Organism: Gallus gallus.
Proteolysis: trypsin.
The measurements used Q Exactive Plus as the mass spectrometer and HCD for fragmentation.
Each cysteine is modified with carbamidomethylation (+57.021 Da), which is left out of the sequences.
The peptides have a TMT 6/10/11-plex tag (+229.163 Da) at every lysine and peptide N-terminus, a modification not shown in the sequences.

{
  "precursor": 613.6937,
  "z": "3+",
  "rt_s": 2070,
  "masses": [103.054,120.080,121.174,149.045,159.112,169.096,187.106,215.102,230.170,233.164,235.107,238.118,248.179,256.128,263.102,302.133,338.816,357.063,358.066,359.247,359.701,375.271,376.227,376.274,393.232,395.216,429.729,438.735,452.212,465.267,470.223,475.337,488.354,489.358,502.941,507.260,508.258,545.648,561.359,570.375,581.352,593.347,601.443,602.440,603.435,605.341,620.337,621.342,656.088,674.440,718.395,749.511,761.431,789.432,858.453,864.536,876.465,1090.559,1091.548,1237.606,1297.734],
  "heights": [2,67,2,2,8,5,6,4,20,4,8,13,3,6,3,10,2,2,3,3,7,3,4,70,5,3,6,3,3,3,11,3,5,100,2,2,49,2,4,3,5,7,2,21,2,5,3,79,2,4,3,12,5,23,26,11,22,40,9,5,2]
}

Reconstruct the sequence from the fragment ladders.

The precursor, m/z 613.6937 with charge state 3+, has neutral mass 1838.059 Da.

y series, read from the C-terminus, beginning at water plus a proton (19.018):
y1 376.274: +357.256 = K(+229.16)
y2 489.358: +113.084 = L/I
y3 602.440: +113.082 = L/I
y4 749.511: +147.071 = F
y5 864.536: +115.025 = D
Delta (MH+ - last y): 974.53 = an unread stretch

b ions in order from the N-terminus, measured from a proton (1.007):
b1 393.232: +392.225 = Y with the terminal +229.16
b2 508.258: +115.026 = D
b3 621.342: +113.084 = L/I
b4 718.395: +97.053 = P
b5 789.432: +71.037 = A
b6 876.465: +87.033 = S
b8 1090.559: +214.094 = a gap that could be D + V

Across the two ladders, b 876.465 to the complement of y 864.536: 99.07 = V

Matched peptide: YDIPASVDFILK. Calculated mass: 1838.060 Da. Note that the steps do not separate L from I.

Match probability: 0.99
Annotated peaks: 376.274 is y(1), 489.358 is y(2), 602.440 is y(3), 749.511 is y(4), 864.536 is y(5), 393.232 is b(1), 508.258 is b(2), 621.342 is b(3), 718.395 is b(4), 789.432 is b(5), 876.465 is b(6), 1090.559 is b(8), 359.247 is y(1)-NH3, 858.453 is b(6)-H2O, 593.347 is a(3), 159.112 is int(SV-CO), 169.096 is int(PA), 187.106 is int(SV), 215.102 is int(VD), 235.107 is int(DF-CO), 238.118 is int(PAS-H2O), 256.128 is int(PAS), 263.102 is int(DF), 302.133 is int(SVD), 470.223 is int(PASVD), 120.080 is imm F, 230.170 is tag ion